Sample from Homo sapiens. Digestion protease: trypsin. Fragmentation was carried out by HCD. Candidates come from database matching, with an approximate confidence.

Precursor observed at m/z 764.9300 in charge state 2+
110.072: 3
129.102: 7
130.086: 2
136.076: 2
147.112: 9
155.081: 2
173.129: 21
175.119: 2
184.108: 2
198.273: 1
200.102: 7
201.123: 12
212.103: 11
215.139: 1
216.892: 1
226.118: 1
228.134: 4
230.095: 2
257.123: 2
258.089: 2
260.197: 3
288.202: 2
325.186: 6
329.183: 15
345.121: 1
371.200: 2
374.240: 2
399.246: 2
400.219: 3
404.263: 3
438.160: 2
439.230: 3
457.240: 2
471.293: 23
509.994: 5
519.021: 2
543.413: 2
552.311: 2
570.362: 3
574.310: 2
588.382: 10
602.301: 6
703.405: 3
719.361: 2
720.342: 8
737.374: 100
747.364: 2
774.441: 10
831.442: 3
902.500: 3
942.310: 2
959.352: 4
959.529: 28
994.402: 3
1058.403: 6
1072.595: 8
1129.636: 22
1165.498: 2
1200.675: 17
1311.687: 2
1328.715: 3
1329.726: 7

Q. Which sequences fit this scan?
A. TVQAGLGQADALTRK (99%)

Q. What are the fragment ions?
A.
147.112 y1+
404.263 y3+
588.382 y5+
703.405 y6+
774.441 y7+
902.500 y8+
959.529 y9+
1072.595 y10+
1129.636 y11+
1200.675 y12+
1328.715 y13+
201.123 b2+
329.183 b3+
400.219 b4+
457.240 b5+
129.102 y1-H2O+
130.086 y1-NH3+
570.362 y5-H2O+
1311.687 y13-NH3+
439.230 b5-H2O+
552.311 b6-H2O+
173.129 a2+
200.102 int. QA
215.139 int. LT
228.134 int. VQ
257.123 int. QAG

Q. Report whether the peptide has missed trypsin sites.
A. The sequence shows 1: after R14.

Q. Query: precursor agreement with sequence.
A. The m/z calculates to 764.9257, so the error is +5.6 ppm.